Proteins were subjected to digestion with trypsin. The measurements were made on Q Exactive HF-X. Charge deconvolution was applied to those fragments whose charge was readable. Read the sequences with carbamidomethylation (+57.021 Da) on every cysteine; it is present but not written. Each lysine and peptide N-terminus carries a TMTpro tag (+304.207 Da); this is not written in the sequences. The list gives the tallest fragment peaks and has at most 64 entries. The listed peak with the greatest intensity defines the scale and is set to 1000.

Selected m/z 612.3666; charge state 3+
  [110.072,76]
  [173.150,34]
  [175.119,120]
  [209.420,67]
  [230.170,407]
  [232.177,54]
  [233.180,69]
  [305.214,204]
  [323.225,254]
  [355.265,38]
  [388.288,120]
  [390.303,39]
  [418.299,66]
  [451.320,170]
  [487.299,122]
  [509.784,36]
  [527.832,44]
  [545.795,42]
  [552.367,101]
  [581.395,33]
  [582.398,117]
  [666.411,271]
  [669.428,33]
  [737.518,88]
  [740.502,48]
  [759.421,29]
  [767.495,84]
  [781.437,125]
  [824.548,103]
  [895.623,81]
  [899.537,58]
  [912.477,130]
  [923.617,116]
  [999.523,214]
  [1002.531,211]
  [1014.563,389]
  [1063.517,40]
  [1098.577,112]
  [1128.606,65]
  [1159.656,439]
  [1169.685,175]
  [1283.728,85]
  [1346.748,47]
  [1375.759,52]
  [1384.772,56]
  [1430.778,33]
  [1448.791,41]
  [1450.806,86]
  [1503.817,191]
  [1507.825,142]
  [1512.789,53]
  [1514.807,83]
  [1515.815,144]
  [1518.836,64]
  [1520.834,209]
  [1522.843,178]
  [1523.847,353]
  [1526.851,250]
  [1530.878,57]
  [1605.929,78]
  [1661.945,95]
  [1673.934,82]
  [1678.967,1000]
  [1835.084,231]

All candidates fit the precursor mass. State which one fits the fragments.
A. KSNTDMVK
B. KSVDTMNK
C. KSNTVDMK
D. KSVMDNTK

Answer: D

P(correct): 0.99
What each peak is: 305.214 [cleaved tag], 451.320 [y1+], 527.832 [b4++], 552.367 [y2+], 666.411 [y3+], 737.518 [b1+], 781.437 [y4+], 824.548 [b2+], 895.623 [a3+], 912.477 [y5+], 923.617 [b3+], 1098.577 [y7+], 1169.685 [b5+], 1283.728 [b6+], 1384.772 [b7+], 1835.084 [parent+]